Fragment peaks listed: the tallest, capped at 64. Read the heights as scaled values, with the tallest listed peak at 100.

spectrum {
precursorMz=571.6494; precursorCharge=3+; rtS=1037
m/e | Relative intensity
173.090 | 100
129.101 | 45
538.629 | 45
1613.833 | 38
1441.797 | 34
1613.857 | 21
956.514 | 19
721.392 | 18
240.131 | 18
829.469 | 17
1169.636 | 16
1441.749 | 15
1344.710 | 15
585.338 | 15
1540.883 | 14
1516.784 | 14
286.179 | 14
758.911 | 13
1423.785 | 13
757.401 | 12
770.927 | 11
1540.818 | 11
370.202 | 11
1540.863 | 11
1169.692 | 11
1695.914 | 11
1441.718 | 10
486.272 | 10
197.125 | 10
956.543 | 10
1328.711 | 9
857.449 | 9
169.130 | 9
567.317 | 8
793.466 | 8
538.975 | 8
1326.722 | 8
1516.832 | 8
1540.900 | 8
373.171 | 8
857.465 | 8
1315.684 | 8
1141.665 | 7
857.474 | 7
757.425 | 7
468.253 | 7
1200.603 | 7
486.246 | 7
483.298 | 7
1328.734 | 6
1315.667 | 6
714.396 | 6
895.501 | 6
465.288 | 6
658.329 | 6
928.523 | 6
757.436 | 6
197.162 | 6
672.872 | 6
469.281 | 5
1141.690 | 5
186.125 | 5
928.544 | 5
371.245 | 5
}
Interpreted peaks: 173.090 y2 +PG, 286.179 y3 +L, 658.329 y6 +DEK, 757.401 y7 +V, 1516.784 y14, 758.911 y14²⁺, 1613.857 y15 +P, 197.125 b2 +VP, 469.281 b5 +SGK, 857.449 b8 +IM[+15.9949]Q, 956.514 b9 +V, 714.396 b13²⁺, 1540.818 b14 +L, 770.927 b14²⁺, 370.202 y7-H2O²⁺, 169.130 a2, 928.523 a9, 373.171 internal DEK, 486.246 internal DEKL
Leading candidate: VPSGKIM[+15.9949]QVVDEKLPG (very strong, 99%)
Monoisotopic mass: 1711.9179 Da
Precursor error: +5.0 ppm
Explained intensity: 35%
Backbone bonds with an ion: 8 of 15
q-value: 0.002
Organism: Homo sapiens
Residues the ladder does not order: S3-K5, I6-Q8, D11-K13, P15-G16

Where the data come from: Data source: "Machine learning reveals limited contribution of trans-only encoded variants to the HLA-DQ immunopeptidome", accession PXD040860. The sample material stems from Homo sapiens. Sample details: run type: fraction series; strain: IHW09063; material: HLA-homozygous B lymphoblastoid cells; medium: RPMI with 15% fetal bovine serum and sodium pyruvate; extract: HLA-DQ-bound peptides (SPVL3 antibody affinity eluate); fraction: RP-HPLC fraction 22. Protease digestion: not performed. The instrument was TripleTOF 5600.